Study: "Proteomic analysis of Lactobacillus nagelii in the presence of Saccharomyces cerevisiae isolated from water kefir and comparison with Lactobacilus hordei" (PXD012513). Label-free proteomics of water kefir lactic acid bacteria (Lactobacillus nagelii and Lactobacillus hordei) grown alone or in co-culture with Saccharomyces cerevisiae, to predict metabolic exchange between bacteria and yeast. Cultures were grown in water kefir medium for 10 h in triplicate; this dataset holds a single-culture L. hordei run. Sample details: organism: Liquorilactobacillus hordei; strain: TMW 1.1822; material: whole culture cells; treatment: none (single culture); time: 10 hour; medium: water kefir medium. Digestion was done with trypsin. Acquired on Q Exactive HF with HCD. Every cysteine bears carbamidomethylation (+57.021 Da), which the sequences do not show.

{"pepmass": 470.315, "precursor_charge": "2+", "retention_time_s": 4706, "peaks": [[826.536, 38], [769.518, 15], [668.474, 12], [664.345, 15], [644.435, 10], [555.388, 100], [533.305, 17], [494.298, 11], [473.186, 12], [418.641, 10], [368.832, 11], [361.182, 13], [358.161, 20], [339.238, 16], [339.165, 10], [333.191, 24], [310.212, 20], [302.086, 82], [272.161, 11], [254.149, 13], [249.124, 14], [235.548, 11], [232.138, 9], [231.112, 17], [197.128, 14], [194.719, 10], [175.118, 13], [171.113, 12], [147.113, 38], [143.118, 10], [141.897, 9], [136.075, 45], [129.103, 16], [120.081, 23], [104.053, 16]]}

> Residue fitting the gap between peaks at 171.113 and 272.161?
Difference 101.048, in line with threonine (T) (residue mass 101.048).

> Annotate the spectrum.
y1-H2O: 129.103
a2: 143.118
y1: 147.113
b2: 171.113
b3-H2O: 254.149
b3: 272.161
int. LPV: 310.212
y5: 555.388
y6: 668.474
y7: 769.518
y8: 826.536

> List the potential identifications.
LGTLPVIVK (confidence 99%)

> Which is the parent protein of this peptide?
3-phosphoshikimate 1-carboxyvinyltransferase (aroA, A0A3S6QLM9, Liquorilactobacillus hordei), residues 145 to 153.